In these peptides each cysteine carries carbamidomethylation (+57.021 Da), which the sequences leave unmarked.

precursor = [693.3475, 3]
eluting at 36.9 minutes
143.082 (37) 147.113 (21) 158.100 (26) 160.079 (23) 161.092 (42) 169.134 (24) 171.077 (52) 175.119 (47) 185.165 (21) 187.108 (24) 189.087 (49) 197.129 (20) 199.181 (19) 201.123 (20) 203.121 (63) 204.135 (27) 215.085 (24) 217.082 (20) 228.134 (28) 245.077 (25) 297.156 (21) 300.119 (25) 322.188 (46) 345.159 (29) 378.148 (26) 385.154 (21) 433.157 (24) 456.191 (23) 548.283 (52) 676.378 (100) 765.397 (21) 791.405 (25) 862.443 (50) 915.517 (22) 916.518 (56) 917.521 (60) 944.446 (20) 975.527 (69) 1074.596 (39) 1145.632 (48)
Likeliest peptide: STEDVQCLAVLADKPEFR
Estimated confidence: 99%
Modified residues: only the fixed ones
Theoretical neutral mass: 2077.0150 Da
Mass error: +2.7 ppm
Matched intensity: 57%
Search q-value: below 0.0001
Observed mass: 2077.021 Da
Fragment annotation:
| m/z | ion |
|---|---|
| 161.092 | a2 |
| 171.077 | b2-H2O |
| 175.119 | y1 |
| 189.087 | b2 |
| 217.082 | int. ED-CO |
| 228.134 | int. VQ |
| 245.077 | int. ED |
| 300.119 | b3-H2O |
| 322.188 | y2 |
| 345.159 | int. CLA |
| 433.157 | b4 |
| 548.283 | y4 |
| 676.378 | y5 |
| 765.397 | y13-NH3²⁺ |
| 791.405 | y6 |
| 862.443 | y7 |
| 975.527 | y8 |
| 1074.596 | y9 |
| 1145.632 | y10 |

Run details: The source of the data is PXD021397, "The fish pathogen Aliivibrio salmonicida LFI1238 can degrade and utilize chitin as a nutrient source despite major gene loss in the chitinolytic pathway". Organism(s): Aliivibrio salmonicida LFI1238. The sample: strain: LFI1238; medium: minimal medium with 1% beta-chitin as sole carbon source; time: mid-exponential phase. The sample was digested using trypsin. Tandem mass spectra were obtained on Q Exactive by means of HCD fragmentation.